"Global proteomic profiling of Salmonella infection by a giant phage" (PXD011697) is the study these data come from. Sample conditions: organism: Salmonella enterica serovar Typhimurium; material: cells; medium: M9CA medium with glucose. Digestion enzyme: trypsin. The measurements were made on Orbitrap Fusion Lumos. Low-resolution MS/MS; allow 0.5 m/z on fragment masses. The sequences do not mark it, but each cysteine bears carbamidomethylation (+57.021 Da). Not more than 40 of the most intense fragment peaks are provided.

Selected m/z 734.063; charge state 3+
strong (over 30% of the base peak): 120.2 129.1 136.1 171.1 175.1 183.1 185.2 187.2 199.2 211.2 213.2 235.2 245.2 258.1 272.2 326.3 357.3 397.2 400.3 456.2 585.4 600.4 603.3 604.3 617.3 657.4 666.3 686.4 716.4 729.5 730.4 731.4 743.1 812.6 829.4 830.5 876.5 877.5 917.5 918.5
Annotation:
| m/z | ion |
|---|---|
| 175.1 | y1 |
| 272.2 | y2 |
| 400.3 | y3 |
| 600.4 | y5 |
| 729.5 | y6 |
| 876.5 | y7 |
| 686.4 | y12^2 |
| 743.1 | y13^2 |
| 171.1 | b2 |
| 357.3 | b4 |
| 456.2 | b5 |
| 603.3 | b6 |
| 716.4 | b7 |
| 829.4 | b8 |
| 585.4 | b6-18 |
| 120.2 | imm. F |
| 877.5 | y7+i |
Suggested sequence: VAGEVFILPLN[+0.9840]AVM[+15.9949]ESLQPR (probable); or VAGEVFILPLNAVM[+15.9949]ESLQPR selected as M+1 (unlikely)
Modifications: deamidation on N11 and oxidation on M14
Elemental formula: C99H162N24O30S
Monoisotopic mass: 2199.1609 Da
Share of listed intensity explained: 46%
Cleavages seen: 12 of 19
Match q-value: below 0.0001
Neutral mass: 2199.167 Da